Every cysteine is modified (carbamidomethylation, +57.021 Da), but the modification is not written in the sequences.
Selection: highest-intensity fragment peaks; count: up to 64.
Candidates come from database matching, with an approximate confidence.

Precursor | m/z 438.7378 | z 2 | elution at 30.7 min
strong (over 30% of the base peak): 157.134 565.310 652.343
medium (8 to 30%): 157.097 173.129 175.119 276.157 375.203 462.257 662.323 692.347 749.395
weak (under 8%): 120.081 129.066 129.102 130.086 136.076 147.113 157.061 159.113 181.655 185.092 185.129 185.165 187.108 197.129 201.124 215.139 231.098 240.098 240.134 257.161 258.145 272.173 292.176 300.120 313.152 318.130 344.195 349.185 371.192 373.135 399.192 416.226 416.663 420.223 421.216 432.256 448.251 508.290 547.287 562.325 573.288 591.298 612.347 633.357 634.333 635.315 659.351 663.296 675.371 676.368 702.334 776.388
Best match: AITESVEK
Assignment confidence: fairly high
Modified residues: none
Formula: C37H65N9O15
Precursor mass error: +1.2 ppm
Share of listed intensity explained: 24%
Bond coverage: 5 of 7
Observed mass: 875.461 Da
Order taken from the database: A1-I2, S5-V6
Peak identities:
m/z 147.113: y1
m/z 276.157: y2
m/z 462.257: y4
m/z 591.298: y5
m/z 692.347: y6
m/z 185.129: b2
m/z 129.102: y1-18
m/z 130.086: y1-17
m/z 258.145: y2-18
m/z 573.288: y5-18
m/z 157.134: a2
m/z 300.120: internal-TES-18
m/z 318.130: internal-TES
Likely also present: GAPSGAYVR (2+), giving b2 129.066, y1 175.119, b4 313.152, y4 508.290, y5 565.310, y6 652.343, y7 749.395

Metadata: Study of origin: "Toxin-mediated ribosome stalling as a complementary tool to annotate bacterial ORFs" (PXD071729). Sample species: Mycobacterium tuberculosis H37Rv. Digest: trypsin. Spectra were acquired on Orbitrap Eclipse.